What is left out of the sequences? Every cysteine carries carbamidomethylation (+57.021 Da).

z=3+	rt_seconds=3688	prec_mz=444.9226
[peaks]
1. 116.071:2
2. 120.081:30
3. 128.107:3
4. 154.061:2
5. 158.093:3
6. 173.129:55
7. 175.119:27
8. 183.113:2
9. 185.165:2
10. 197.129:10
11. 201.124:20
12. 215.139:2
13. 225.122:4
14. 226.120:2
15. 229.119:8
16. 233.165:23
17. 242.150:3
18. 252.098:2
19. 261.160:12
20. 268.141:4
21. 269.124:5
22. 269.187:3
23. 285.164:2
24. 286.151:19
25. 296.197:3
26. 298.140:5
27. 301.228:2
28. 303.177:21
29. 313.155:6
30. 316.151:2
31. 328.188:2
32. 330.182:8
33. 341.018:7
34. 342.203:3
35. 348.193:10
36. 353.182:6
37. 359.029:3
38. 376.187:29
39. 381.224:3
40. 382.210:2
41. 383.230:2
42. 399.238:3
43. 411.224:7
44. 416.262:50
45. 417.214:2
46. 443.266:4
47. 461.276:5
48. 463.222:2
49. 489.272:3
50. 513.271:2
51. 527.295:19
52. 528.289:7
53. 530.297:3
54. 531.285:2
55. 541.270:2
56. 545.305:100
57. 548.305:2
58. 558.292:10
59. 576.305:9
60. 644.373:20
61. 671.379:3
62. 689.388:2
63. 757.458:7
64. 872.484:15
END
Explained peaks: [(175.12, "y1 +R"), (303.18, "y2 +Q"), (416.26, "y3 +L"), (545.31, "y4 +E"), (644.37, "y5 +V"), (757.46, "y6 +L"), (872.48, "y7 +D"), (201.12, "b2 +SL"), (348.19, "b3 +F"), (461.28, "b4 +L"), (576.31, "b5 +D"), (689.39, "b6 +L"), (158.09, "y1-NH3"), (286.15, "y2-NH3"), (399.24, "y3-NH3"), (527.30, "y4-H2O"), (183.11, "b2-H2O"), (330.18, "b3-H2O"), (443.27, "b4-H2O"), (558.29, "b5-H2O"), (671.38, "b6-H2O"), (173.13, "a2"), (548.31, "a5"), (229.12, "internal LD"), (233.17, "internal LF-CO"), (242.15, "internal LQ"), (261.16, "internal LF"), (328.19, "internal DLV"), (342.20, "internal LDL"), (376.19, "internal FLD"), (489.27, "internal LFLD"), (120.08, "F immonium")]
Call: SLFLDLVELQR
Certainty: very high
Monoisotopic mass: 1331.7449 Da; Protein match: Peroxisomal acyl-coenzyme A oxidase 3 (ACOX3, O15254); Taxon: Homo sapiens; Residues whose order the peaks leave open: S1-L2

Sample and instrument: The biological source of the sample is Homo sapiens. Proteins were digested with trypsin. Fragmentation by HCD.